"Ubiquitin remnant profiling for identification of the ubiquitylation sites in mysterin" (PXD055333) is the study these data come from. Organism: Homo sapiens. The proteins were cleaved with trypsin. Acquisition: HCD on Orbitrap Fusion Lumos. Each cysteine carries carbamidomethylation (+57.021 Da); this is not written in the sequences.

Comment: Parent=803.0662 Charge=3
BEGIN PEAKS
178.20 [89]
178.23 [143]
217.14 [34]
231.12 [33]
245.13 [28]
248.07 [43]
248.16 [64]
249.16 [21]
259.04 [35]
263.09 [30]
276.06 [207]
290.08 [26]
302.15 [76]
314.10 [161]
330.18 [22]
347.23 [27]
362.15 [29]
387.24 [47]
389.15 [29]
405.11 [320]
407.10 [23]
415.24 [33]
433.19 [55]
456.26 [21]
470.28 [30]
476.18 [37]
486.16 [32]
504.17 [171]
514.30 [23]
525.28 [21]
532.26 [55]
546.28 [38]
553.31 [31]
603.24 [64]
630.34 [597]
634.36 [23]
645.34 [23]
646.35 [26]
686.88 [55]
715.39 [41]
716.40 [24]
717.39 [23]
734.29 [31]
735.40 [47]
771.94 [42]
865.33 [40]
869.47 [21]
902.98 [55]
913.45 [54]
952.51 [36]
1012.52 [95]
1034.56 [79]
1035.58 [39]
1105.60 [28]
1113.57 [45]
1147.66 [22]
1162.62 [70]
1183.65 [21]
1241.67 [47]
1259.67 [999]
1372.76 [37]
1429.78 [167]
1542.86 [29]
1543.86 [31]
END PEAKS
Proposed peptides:
  DCEVVMMIGLPGAGK[GG]TTWVTK (prob. 0.99)
Elemental formula: C104H171N27O32S3
Monoisotopic mass: 2406.1746 Da
Matched intensity: 79%
From protein: Heterogeneous nuclear ribonucleoprotein U (HNRNPU, Q00839)
Organism: Homo sapiens
Precursor neutral mass: 2406.177 Da
Order not shown by the fragments: D1-C2, G14-K15, T17-W18, T20-K21
Annotated peaks:
internal-MI-CO: 217.14
internal-VM: 231.12
internal-MI: 245.13
a2: 248.07
y2: 248.16
internal-MM: 263.09
b2: 276.06
internal-CE: 290.08
internal-MIG: 302.15
internal-VVM: 330.18
y3: 347.23
internal-VMM: 362.15
internal-CEV: 389.15
b3: 405.11
internal-MIGL: 415.24
internal-MMIG: 433.19
a4: 476.18
b4-H2O: 486.16
b4: 504.17
internal-PGAGK[GG]: 525.28
y9^2+: 553.31
b5: 603.24
y11^2+: 630.34
y5: 634.36
y12^2+: 686.88
y13^2+: 715.39
y6-H2O: 717.39
b6: 734.29
y6: 735.40
y14^2+: 771.94
b7: 865.33
y16^2+: 902.98
y17^2+: 952.51
y8: 1034.56
y9: 1105.60
y10: 1162.62
y11-H2O: 1241.67
y11: 1259.67
y12: 1372.76
y13: 1429.78
y14: 1542.86
y14 M+1: 1543.86